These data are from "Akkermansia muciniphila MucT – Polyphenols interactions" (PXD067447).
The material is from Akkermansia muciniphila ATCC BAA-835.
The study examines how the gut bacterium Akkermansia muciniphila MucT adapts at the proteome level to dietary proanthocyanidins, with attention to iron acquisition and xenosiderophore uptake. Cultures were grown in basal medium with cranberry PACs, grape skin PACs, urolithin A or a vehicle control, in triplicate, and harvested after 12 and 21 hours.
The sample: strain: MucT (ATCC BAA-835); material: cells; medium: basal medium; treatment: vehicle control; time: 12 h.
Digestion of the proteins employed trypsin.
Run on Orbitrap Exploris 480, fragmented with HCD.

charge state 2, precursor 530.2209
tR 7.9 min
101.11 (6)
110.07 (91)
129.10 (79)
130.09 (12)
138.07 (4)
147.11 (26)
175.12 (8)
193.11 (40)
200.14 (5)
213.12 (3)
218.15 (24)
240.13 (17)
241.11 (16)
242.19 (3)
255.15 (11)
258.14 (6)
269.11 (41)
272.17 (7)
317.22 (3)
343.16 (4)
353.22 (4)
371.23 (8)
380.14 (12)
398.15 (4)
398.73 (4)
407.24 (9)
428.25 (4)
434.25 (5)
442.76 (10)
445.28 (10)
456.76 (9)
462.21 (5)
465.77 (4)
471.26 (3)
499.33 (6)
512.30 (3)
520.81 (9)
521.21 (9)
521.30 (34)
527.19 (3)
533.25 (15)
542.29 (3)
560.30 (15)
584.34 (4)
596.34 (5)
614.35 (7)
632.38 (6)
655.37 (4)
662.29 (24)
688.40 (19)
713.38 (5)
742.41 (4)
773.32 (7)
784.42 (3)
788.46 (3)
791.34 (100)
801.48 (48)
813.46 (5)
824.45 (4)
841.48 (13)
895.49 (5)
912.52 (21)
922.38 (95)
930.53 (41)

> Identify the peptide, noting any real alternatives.
HMEEACSPR
Certainty: firm, 99%

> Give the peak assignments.
110.07 imm H | 175.12 y1 | 241.11 a2 | 255.15 y2-NH3 | 269.11 b2 | 272.17 y2 | 380.14 b3-H2O | 398.15 b3 | 462.21 y4 | 521.21 prec-H2O²⁺ | 527.19 b4 | 533.25 y5 | 662.29 y6 | 773.32 y7-H2O | 791.34 y7 | 922.38 y8